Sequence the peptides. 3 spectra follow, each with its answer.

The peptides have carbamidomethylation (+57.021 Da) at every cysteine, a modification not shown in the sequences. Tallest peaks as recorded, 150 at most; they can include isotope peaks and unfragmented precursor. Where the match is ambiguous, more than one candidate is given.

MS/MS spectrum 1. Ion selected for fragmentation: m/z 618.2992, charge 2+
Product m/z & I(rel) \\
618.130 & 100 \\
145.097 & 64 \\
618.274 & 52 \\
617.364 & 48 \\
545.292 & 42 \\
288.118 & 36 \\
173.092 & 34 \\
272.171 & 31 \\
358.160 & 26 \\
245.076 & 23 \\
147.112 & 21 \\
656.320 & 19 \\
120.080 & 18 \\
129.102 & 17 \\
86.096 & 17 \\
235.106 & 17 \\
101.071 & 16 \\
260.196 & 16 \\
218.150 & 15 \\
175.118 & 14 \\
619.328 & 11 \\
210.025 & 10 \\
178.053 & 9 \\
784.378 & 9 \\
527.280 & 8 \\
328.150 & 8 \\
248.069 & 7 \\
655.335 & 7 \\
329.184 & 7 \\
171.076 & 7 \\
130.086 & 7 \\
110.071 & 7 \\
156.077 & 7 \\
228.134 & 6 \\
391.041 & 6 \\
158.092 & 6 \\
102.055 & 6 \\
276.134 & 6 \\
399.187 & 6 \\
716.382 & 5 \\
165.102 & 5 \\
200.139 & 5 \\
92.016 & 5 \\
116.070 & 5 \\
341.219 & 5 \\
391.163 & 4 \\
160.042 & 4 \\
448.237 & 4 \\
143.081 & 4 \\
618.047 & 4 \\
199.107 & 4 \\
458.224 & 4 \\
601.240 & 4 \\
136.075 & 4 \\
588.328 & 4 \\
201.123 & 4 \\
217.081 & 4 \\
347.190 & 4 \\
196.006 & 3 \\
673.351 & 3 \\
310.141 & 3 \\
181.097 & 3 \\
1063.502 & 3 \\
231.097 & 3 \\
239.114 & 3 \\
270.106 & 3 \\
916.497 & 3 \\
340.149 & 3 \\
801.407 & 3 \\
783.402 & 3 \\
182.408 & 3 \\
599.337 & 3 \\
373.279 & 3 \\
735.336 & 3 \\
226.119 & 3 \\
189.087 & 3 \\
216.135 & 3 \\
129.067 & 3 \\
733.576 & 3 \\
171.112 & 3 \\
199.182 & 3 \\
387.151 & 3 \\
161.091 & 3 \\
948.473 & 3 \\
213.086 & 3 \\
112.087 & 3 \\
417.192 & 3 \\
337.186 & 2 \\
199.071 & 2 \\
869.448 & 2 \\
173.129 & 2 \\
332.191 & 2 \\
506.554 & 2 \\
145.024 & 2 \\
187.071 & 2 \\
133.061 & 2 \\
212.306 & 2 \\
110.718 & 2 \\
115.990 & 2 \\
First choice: TADFQQPTEAK
Estimated probability: 99%
Molecular formula: C53H82N14O20
Mass error: +0.7 ppm
Cleavage: one end was not made by the enzyme
Fragment annotation: 101.07 -> Imm-Q; 102.06 -> Imm-E; 120.08 -> Imm-F; 129.10 -> y1-H2O; 130.09 -> y1-NH3; 145.10 -> a2; 147.11 -> y1; 171.11 -> internal-PT-CO; 173.09 -> b2; 181.10 -> internal-PT-H2O; 187.07 -> internal-AD; 199.11 -> internal-PT; 200.14 -> y2-H2O; 201.12 -> y2-NH3; 213.09 -> internal-TE-H2O; 218.15 -> y2; 226.12 -> internal-QP; 231.10 -> internal-TE; 270.11 -> b3-H2O; 276.13 -> internal-FQ; 288.12 -> b3; 310.14 -> internal-PTE-H2O; 328.15 -> internal-PTE; 329.18 -> y3-H2O; 347.19 -> y3; 391.16 -> internal-DFQ; 399.19 -> internal-PTEA; 448.24 -> y4; 527.28 -> y5-H2O; 545.29 -> y5; 655.34 -> y6-H2O; 656.32 -> y6-NH3; 673.35 -> y6; 783.40 -> y7-H2O; 784.38 -> y7-NH3; 801.41 -> y7; 948.47 -> y8; 1063.50 -> y9

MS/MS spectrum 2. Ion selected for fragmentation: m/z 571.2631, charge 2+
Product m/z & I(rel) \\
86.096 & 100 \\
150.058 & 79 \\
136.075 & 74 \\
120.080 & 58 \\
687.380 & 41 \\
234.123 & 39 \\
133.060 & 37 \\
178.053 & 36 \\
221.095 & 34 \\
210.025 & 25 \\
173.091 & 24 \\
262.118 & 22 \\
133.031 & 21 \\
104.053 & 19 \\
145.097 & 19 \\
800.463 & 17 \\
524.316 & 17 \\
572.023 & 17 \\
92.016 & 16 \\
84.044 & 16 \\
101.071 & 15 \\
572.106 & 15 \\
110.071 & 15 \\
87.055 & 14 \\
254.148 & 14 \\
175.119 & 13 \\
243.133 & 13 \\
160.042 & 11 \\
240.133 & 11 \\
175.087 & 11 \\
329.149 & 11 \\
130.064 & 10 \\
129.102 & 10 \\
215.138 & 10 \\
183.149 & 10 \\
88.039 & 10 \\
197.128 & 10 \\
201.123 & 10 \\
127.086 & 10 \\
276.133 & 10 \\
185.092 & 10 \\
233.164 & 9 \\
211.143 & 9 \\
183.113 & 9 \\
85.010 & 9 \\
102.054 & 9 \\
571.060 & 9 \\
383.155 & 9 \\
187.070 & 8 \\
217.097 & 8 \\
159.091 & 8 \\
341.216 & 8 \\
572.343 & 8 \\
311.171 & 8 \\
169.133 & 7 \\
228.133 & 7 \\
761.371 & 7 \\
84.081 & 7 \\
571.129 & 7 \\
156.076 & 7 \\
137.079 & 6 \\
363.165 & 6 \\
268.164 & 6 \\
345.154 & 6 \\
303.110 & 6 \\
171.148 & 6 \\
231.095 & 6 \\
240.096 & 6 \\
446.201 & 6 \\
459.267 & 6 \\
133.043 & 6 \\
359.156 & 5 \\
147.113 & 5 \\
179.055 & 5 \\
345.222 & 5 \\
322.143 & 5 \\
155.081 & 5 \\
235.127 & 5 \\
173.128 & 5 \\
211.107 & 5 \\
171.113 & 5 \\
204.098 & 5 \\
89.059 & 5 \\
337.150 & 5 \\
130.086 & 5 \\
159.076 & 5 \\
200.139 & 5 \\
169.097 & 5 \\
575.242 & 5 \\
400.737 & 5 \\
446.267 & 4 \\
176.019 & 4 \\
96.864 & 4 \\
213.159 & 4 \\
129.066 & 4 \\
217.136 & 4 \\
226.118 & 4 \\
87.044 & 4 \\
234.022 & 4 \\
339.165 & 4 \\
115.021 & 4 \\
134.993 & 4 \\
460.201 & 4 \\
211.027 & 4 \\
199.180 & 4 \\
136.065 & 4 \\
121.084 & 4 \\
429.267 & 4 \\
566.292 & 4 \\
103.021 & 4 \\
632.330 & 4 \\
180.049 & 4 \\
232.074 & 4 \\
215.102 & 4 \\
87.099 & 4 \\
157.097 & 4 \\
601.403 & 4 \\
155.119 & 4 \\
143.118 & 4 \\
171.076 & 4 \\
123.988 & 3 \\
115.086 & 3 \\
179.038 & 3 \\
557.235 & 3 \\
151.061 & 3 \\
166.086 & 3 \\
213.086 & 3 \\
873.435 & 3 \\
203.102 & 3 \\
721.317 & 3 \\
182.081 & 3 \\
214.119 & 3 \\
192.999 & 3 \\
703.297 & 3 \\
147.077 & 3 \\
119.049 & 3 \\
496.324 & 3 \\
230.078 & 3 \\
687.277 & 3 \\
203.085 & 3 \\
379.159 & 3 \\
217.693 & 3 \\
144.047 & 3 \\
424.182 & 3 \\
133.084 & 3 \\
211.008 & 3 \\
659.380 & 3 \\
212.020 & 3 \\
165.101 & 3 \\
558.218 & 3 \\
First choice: NFTTEQVTAM
Estimated probability: 98%
Molecular formula: C48H76N12O18S
Mass error: -0.4 ppm
Cleavage: one end was not made by the enzyme
Fragment annotation: 84.04 -> Imm-E-H2O; 87.06 -> a1; 101.07 -> Imm-Q; 102.05 -> Imm-E; 104.05 -> Imm-M; 120.08 -> Imm-F; 121.08 -> Imm-F isotope; 150.06 -> y1; 151.06 -> y1 isotope; 203.09 -> y2-H2O; 221.10 -> y2; 234.12 -> a2; 235.13 -> a2 isotope; 262.12 -> b2; 322.14 -> y3; 345.15 -> b3-H2O; 359.16 -> internal-TEQ; 363.17 -> b3; 446.20 -> b4-H2O; 460.20 -> internal-TTEQ; 575.24 -> b5-H2O; 703.30 -> b6-H2O; 721.32 -> b6

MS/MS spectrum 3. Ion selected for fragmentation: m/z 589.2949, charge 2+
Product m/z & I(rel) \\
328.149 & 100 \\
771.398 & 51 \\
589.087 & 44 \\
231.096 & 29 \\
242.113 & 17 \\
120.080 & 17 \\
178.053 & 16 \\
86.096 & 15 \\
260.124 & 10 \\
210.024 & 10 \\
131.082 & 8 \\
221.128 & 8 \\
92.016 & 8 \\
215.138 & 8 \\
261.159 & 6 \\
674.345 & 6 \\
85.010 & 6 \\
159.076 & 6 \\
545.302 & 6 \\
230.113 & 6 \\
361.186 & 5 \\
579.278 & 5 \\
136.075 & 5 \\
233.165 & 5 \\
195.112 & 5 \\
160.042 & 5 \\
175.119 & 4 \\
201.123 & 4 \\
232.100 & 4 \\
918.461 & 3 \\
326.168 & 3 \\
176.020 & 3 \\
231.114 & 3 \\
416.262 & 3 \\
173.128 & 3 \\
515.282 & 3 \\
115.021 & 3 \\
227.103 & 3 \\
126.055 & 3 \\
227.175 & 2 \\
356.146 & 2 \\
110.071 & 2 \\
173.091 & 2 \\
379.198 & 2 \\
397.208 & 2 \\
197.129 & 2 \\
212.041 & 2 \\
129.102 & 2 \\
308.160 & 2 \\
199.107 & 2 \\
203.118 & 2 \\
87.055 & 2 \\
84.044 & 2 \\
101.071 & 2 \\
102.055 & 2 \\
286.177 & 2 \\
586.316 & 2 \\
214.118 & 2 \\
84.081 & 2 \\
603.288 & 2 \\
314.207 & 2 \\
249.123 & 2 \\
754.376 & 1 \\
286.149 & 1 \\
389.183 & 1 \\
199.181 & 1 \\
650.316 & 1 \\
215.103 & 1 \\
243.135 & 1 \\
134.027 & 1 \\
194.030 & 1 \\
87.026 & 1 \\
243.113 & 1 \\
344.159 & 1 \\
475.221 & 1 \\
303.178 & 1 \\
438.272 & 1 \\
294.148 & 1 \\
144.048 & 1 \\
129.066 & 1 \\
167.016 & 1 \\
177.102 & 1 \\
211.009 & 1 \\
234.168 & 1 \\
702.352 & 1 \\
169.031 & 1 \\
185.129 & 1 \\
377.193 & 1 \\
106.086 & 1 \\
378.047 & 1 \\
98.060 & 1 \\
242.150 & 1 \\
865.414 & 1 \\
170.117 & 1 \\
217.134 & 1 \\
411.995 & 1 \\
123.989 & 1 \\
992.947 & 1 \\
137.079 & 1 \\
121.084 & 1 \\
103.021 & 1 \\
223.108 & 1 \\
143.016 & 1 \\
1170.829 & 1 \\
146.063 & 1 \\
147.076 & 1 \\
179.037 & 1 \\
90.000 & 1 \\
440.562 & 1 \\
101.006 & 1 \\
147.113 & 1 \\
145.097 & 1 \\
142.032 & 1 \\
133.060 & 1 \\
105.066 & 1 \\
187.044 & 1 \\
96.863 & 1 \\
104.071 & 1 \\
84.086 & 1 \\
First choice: SATFPEEIQR
Estimated probability: 99%
Molecular formula: C51H80N14O18
Mass error: -1.9 ppm
Cleavage: one end was not made by the enzyme
Fragment annotation: 84.04 -> Imm-E-H2O; 86.10 -> Imm-L/I; 101.07 -> Imm-Q; 102.06 -> Imm-E; 120.08 -> Imm-F; 121.08 -> Imm-F isotope; 131.08 -> a2; 159.08 -> b2; 175.12 -> y1; 242.11 -> b3-H2O; 243.11 -> b3-H2O isotope; 260.12 -> b3; 286.15 -> y2-NH3; 303.18 -> y2; 356.15 -> internal-PEE; 377.19 -> y6-H2O++; 389.18 -> b4-H2O; 416.26 -> y3; 475.22 -> internal-TFPE; 545.30 -> y4; 674.35 -> y5; 754.38 -> y6-NH3; 771.40 -> y6; 918.46 -> y7

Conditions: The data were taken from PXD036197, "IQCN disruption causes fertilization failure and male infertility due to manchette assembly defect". The sample derives from Mus musculus. Protease used: trypsin. The mass spectrometer was Q Exactive HF. Charge deconvolution was applied to those fragments whose charge was readable.